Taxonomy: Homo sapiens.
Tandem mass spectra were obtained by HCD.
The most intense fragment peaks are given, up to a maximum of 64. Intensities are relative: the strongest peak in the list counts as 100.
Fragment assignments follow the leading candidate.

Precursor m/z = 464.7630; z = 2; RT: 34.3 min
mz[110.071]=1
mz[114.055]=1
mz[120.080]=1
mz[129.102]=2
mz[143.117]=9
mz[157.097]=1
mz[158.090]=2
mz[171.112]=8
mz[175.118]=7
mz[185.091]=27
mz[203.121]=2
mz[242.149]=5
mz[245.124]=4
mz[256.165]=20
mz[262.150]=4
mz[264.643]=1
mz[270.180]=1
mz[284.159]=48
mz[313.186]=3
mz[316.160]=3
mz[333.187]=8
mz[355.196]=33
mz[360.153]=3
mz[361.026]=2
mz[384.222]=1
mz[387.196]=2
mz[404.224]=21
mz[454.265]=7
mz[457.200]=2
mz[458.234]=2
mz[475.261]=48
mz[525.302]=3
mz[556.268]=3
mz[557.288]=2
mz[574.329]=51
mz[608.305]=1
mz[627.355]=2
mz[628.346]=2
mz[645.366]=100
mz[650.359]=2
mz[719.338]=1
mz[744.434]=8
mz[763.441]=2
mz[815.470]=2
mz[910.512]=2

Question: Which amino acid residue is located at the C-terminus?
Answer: R (arginine).

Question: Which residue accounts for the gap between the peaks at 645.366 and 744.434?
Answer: Between the peaks lies a gap of 99.068, matching valine (V), for which the residue mass is 99.068.

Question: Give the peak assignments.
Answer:
y1 +R 175.118
y2 +S 262.150
y3 +A 333.187
y4 +A 404.224
y5 +A 475.261
y6 +V 574.329
y7 +A 645.366
y8 +V 744.434
y9 +A 815.470
b1 +[Acetyl]-A 114.055
b2 +A 185.091
b3 +V 284.159
b4 +A 355.196
b5 +V 454.265
b6 +A 525.302
y1-NH3 158.090
y2-NH3 245.124
y3-NH3 316.160
y4-NH3 387.196
y5-NH3 458.234
y7-H2O 627.355
a2 157.097
a3 256.165
internal-AV-CO 143.117
internal-AV 171.112
internal-AVA 242.149
internal-VAV 270.180
internal-AVAA 313.186

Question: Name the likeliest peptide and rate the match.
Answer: [Acetyl]-AAVAVAAASR
Posterior probability: 0.99